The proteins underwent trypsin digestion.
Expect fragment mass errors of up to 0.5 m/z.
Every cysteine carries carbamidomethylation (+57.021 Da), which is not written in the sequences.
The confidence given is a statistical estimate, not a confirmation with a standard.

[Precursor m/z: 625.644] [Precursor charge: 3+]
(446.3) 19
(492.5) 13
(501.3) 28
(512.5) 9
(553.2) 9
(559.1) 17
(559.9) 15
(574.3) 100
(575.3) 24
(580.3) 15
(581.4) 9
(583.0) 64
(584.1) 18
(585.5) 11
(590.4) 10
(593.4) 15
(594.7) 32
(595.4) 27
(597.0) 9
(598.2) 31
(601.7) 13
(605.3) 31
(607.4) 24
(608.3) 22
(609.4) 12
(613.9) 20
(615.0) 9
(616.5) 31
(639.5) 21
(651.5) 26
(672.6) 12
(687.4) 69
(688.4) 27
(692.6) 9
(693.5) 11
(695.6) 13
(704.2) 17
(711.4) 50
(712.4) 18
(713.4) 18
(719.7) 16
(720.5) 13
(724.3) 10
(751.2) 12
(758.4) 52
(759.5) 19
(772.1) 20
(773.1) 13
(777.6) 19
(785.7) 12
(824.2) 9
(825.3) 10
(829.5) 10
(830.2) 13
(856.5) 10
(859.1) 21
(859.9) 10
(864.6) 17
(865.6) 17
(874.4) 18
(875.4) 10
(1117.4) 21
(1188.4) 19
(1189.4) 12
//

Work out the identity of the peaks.
y4 446.3 | y5 574.3 | y6 687.4 | y7 758.4 | y9^2 501.3 | y10^2 583.0 | y11^2 639.5 | y13^2 777.6 | y14^2 859.1 | b5 598.2 | b6 711.4 | b7 874.4 | b9 1117.4 | b10 1188.4 | b10^2 594.7 | b11^2 651.5 | b14^2 829.5 | y5 iso1 575.3 | y6 iso1 688.4 | b6 iso1 712.4 | y7 iso1 759.5 | b7 iso1 875.4 | b10 iso1 1189.4

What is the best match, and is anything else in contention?
ASYFELYNEAIQDLAK, 0.99

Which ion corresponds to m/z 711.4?
m/z 711.4 = b6; the first 6 residues (ASYFEL), charge 1+.

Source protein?
Kinesin-like protein (A0A8W8J8Y6), residues 447 to 462 (not unique: other genes encoding it, 1).

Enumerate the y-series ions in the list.
y4, y5, y6, y7, y9, y10, y11, y13 and y14.

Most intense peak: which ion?
The m/z 574.3 peak is y5, meaning the last 5 residues (QDLAK), charge 1+.